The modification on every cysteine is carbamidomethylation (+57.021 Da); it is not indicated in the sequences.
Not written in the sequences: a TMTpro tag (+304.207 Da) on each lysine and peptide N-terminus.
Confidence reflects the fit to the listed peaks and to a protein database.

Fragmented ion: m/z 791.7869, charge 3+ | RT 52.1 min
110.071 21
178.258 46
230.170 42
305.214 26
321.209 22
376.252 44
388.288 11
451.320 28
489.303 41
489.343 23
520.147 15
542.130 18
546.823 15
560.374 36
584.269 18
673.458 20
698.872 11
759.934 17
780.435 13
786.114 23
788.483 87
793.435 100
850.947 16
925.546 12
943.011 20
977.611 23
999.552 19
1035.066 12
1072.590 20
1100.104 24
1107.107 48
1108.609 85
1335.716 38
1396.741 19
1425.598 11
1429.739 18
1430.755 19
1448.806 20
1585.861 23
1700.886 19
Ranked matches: {"ALAIDHLNEDQLREK": "99%"}
Calculated monoisotopic mass: 2372.3309 Da | Explained intensity: 59% | Source protein: Troponin T, cardiac muscle (Tnnt2, P50752) | Residues: 231-245 | Measured neutral mass: 2372.339 Da | Residues whose order the peaks leave open: N8-E9, Q11-E14
Annotation:
110.071 21 Imm-H
178.258 46 unassigned
230.170 42 unassigned
305.214 26 cleaved tag
321.209 22 unassigned
376.252 44 b1
388.288 11 unassigned
451.320 28 y1
489.303 41 y5++
489.343 23 unassigned
520.147 15 unassigned
542.130 18 unassigned
546.823 15 y6++
560.374 36 b3
584.269 18 unassigned
673.458 20 b4
698.872 11 b10++
759.934 17 unassigned
780.435 13 unassigned
786.114 23 precursor-NH3+++
788.483 87 b5
793.435 100 y10++
850.947 16 y11++
925.546 12 b6
943.011 20 y13++
977.611 23 y5
999.552 19 y14++
1035.066 12 unassigned
1072.590 20 unassigned
1100.104 24 unassigned
1107.107 48 unassigned
1108.609 85 unassigned
1335.716 38 y8
1396.741 19 b10
1425.598 11 unassigned
1429.739 18 unassigned
1430.755 19 unassigned
1448.806 20 y9
1585.861 23 y10
1700.886 19 y11

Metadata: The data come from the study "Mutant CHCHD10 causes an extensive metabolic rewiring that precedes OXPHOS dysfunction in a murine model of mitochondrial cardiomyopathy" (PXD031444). The sample was taken from Mus musculus. Conditions of this sample: material: heart. Protease: trypsin. Which instrument and fragmentation? Orbitrap Fusion Lumos and HCD.